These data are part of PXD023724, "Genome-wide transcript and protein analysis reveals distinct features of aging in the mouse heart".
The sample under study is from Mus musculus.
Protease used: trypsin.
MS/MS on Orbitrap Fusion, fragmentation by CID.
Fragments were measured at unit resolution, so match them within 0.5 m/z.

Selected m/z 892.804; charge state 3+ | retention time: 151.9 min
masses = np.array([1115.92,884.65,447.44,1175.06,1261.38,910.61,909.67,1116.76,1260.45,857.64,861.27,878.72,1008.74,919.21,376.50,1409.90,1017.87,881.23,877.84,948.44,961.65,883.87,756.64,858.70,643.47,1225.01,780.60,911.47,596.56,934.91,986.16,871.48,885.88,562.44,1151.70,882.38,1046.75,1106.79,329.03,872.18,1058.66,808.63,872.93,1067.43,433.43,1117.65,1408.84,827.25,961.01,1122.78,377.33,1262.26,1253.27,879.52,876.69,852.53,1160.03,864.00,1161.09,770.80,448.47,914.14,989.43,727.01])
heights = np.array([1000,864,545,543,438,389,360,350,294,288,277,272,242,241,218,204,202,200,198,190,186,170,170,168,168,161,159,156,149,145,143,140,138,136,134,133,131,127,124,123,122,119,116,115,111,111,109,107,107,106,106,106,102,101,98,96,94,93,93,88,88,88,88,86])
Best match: (+229.16)-VSQVLTPYPSESLDTFVDAK(+229.16) plus a sodium ion in place of a proton (+21.982 Da), site not determined (0.90)
From protein: Isoform 3 of Titin (Ttn, A2ASS6-3)
Observed mass: 2675.390 Da
Peak identities: 376.50 y(1) | 447.44 y(2) | 562.44 y(3) | 808.63 y(5) | 909.67 y(6) | 780.60 y(12)²⁺ | 910.61 y(14)²⁺ | 961.01 y(15)²⁺ | 1017.87 y(16)²⁺ | 1067.43 y(17)²⁺ | 1175.06 y(19)²⁺ | 643.47 b(4) | 756.64 b(5) | 857.64 b(6) | 727.01 b(11)²⁺ | 770.80 b(12)²⁺ | 827.25 b(13)²⁺ | 884.65 b(14)²⁺ | 1115.92 b(18)²⁺ | 1106.79 b(18)-H2O²⁺ | 1008.74 b(16)²⁺ or y(16)-H2O²⁺ | 448.47 y(2) iso1 | 858.70 b(6) iso1